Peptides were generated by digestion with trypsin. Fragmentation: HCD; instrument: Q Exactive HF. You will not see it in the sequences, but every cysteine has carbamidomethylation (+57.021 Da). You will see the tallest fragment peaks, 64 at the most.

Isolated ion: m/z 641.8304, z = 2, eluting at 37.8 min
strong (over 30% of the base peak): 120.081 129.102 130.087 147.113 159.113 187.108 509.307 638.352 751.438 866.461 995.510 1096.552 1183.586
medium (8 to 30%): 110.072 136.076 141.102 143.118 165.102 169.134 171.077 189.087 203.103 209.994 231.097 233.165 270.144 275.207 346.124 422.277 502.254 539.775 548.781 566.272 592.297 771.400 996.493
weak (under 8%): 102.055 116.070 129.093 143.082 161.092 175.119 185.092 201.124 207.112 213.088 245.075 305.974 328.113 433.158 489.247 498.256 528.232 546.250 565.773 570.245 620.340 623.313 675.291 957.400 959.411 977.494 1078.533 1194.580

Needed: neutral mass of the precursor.
It comes to 1281.646 Da, via (m/z − 1.00728) × 2.

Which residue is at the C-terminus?
The residue is lysine (K).

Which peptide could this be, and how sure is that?
1. VSTEDLESFKK | 99%

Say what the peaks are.
102.055 → Imm-E
120.081 → Imm-F
129.102 → y1-H2O
130.087 → y1-NH3
147.113 → y1
159.113 → a2
161.092 → int. ST-CO
171.077 → int. ST-H2O
187.108 → b2
189.087 → int. ST
203.103 → int. TE-CO
213.088 → int. TE-H2O
231.097 → int. TE
245.075 → int. ED
270.144 → b3-H2O
275.207 → y2
328.113 → int. TED-H2O
346.124 → int. TED
422.277 → y3
433.158 → int. STED
489.247 → y8-H2O^2
498.256 → y8^2
509.307 → y4
539.775 → y9-H2O^2
548.781 → y9^2
592.297 → y10^2
620.340 → y5-H2O
638.352 → y5
751.438 → y6
866.461 → y7
977.494 → y8-H2O
995.510 → y8
1078.533 → y9-H2O
1096.552 → y9
1183.586 → y10

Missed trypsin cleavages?
Yes; the enzyme missed 1, after K10.